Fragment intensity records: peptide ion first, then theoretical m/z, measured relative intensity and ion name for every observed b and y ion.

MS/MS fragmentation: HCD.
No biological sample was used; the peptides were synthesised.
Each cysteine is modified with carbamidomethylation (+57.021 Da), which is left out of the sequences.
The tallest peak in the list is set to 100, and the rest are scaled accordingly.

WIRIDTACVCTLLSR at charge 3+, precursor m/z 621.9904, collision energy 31
175.119	7	y1
262.151	14	y2
295.187	1	y5^2
300.171	2	b2
342.695	1	b5^2
393.219	3	b6^2
424.737	3	y7^2
428.737	5	b7^2
488.319	27	y4
504.752	5	y8^2
508.753	9	b8^2
540.270	1	y9^2
558.287	3	b9^2
569.356	1	b4
589.367	54	y5
638.302	1	b10^2
684.383	10	b5
749.397	100	y6
782.900	7	y13^2
785.430	14	b6
839.442	4	y14^2
848.466	36	y7
856.468	42	b7
1008.497	14	y8
1016.498	30	b8
1079.534	1	y9
1115.567	11	b9
1275.597	1	b10
1376.645	1	b11

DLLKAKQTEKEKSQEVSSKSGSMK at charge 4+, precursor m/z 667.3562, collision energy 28
147.113	61	y1
229.118	64	b2
406.203	28	y8^2
455.737	42	y9^2
547.282	16	y15^3
586.320	58	b15^3
619.342	98	b16^3
637.334	22	y6
709.363	24	y19^3
720.062	18	b19^3
724.366	25	y7
733.042	72	y20^3
756.372	31	y14^2
775.741	90	y21^3
811.398	92	y8
813.435	100	y22^3
814.454	28	b14^2
840.771	32	b23^3
878.976	49	b15^2
910.466	22	y9

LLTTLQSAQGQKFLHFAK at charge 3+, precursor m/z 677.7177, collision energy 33
147.113	42	y1
183.113	7	y3^2
218.150	25	y2
227.175	100	b2
328.223	21	b3
365.218	51	y3
502.277	43	y4
602.335	17	y10^2
615.361	19	y5
637.854	13	y11^2
681.370	49	y12^2
745.399	53	y13^2
762.430	18	y6
801.941	55	y14^2
852.465	46	y15^2
890.525	11	y7
902.989	90	y16^2
959.531	16	y17^2
1075.605	37	y9
1203.663	12	y10
1274.700	19	y11
1361.732	30	y12
1489.791	10	y13
1602.875	7	y14

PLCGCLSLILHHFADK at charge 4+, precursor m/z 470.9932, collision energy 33
147.113	33	y1
211.144	22	b2
262.140	30	y2
309.156	9	y5^2
333.177	18	y3
365.210	4	y9^3
371.175	30	b3
377.685	65	y6^2
428.196	29	b4
434.227	53	y7^2
480.245	33	y4
490.769	83	y8^2
540.611	5	b14^3
547.311	49	y9^2
588.227	100	b5
590.827	88	y10^2
617.304	72	y5
647.369	13	y11^2
701.311	13	b6
754.363	69	y6
867.447	57	y7
980.531	24	y8

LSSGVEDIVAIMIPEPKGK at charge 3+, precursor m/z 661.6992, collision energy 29
147.113	25	y1
201.123	67	b2
204.134	6	y2
328.192	18	y6^2
429.282	30	y4
444.245	7	b5
655.377	100	y6
768.461	26	y7
770.426	16	y14^2
891.987	26	y17^2
899.502	38	y8
935.503	26	y18^2
971.504	21	b10
1012.586	13	y9
1083.623	18	y10
1084.589	17	b11
1182.692	13	y11

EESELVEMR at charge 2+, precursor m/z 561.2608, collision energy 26
175.119	17	y1
259.092	20	b2
306.159	30	y2
435.202	87	y3
534.270	100	y4
647.354	79	y5
776.397	17	y6
863.429	88	y7
992.472	5	y8

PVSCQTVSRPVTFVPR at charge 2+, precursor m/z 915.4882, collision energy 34
175.119	64	y1
197.128	58	b2
272.172	90	y2
284.160	34	b3
371.240	18	y3
518.309	12	y4
572.250	19	b5
579.343	14	y10^2
619.356	14	y5
656.838	23	b12^2
673.297	13	b6
693.896	13	y12^2
730.372	19	b13^2
815.477	100	y7
1015.499	35	b9
1211.620	15	b11
1558.805	36	b14

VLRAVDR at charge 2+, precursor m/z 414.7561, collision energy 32
175.119	100	y1
365.222	6	y6^2
369.261	16	b3
389.214	6	y3
440.298	6	b4
460.251	35	y4
539.366	16	b5
654.393	62	b6

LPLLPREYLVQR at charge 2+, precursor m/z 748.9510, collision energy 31
175.119	100	y1
211.144	69	b2
303.178	12	y2
324.228	92	b3
402.246	7	y3
437.312	27	b4
491.790	5	b8^2
515.330	5	y4
530.799	37	y8^2
548.332	5	b9^2
587.341	17	y9^2
597.866	3	b10^2
643.883	13	y10^2
661.895	8	b11^2
678.393	30	y5
690.466	7	b6
692.409	35	y11^2
807.436	15	y6
819.509	18	b7
982.572	10	b8
1060.590	14	y8
1095.656	19	b9
1194.724	31	b10
1322.783	48	b11

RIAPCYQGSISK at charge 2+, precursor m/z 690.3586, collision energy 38
147.113	38	y1
234.145	100	y2
270.192	8	b2
341.230	52	b3
347.229	12	y3
381.192	7	b6^2
434.261	7	y4
438.282	4	b4
445.221	6	b7^2
473.732	22	b8^2
491.282	12	y5
517.248	3	b9^2
520.247	1	y9^2
598.313	63	b5
617.306	1	b11^2
619.341	2	y6
761.376	34	b6
782.404	3	y7
889.435	18	b7
942.435	2	y8
946.456	20	b8
1033.488	47	b9
1039.488	5	y9
1110.525	2	y10
1146.572	11	b10
1233.604	7	b11

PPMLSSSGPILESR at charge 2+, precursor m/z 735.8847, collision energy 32
175.119	16	y1
195.113	9	b2
262.151	38	y2
326.153	19	b3
391.194	7	y3
439.237	24	b4
504.278	8	y4
526.269	8	b5
613.301	4	b6
687.358	48	y13^2
714.414	16	y6
757.355	7	b8
771.436	27	y7
858.468	24	y8
945.500	46	y9
967.492	7	b10
1032.532	100	y10
1145.616	73	y11
1209.618	7	b12
1276.657	46	y12
1373.709	37	y13